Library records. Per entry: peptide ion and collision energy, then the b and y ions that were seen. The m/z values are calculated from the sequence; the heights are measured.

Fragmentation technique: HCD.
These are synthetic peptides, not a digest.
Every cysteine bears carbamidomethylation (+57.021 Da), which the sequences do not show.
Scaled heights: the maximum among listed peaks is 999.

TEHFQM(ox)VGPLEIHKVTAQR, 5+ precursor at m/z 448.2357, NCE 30
175.1190 185 y1
231.0975 80 b2
280.4997 43 y7 3+
303.1775 198 y2
318.1944 175 y8 3+
322.1454 184 b5 2+
351.7165 187 y6 2+
368.1565 264 b3
374.2146 279 y3
395.6631 257 b6 2+
420.2459 999 y7 2+
431.2542 675 y11 3+
445.1973 52 b7 2+
450.2614 390 y12 3+
473.7080 96 b8 2+
475.2623 569 y4
476.7880 418 y8 2+
515.2249 69 b4
541.3093 568 y9 2+
574.3307 792 y5
597.8513 674 y10 2+
643.2834 326 b5
646.3777 475 y11 2+
674.8884 477 y12 2+
702.4257 624 y6
724.4226 63 y13 2+
790.3188 180 b6
839.4846 266 y7
946.4088 80 b8
952.5687 50 y8

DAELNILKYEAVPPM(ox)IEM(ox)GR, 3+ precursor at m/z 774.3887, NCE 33
175.1190 80 y1
187.0713 79 b2
316.1139 126 b3
429.1980 63 b4
433.1989 230 y7 2+
481.7253 999 y8 2+
543.2409 105 b5
595.3086 20 b10 2+
621.3025 68 y5
656.3250 196 b6
769.4091 99 b7
865.3906 135 y7
962.4434 325 y8
1060.5674 85 b9
1189.6100 81 b10
1260.6471 111 b11
1359.7155 24 b12

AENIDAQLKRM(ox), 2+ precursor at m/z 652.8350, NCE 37
166.0532 132 y1
201.0870 915 b2
315.1299 999 b3
322.1544 208 y2
381.7182 94 y6 2+
428.2140 134 b4
439.2317 134 y7 2+
450.2493 185 y3
495.7737 84 y8 2+
543.2409 49 b5
552.7952 85 y9 2+
563.3334 229 y4
614.2780 22 b6
617.3165 41 y10 2+
691.3920 190 y5
762.4291 416 y6
877.4560 763 y7
990.5401 119 y8
1104.5830 127 y9

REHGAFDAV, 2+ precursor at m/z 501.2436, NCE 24
118.0863 67 y1
189.1234 83 y2
349.6721 30 b6 2+
407.1855 999 b7 2+
423.2099 58 b3
442.7041 917 b8 2+
451.2187 177 y4
480.2314 21 b4
551.2685 91 b5
698.3369 107 b6
813.3638 195 b7
884.4009 130 b8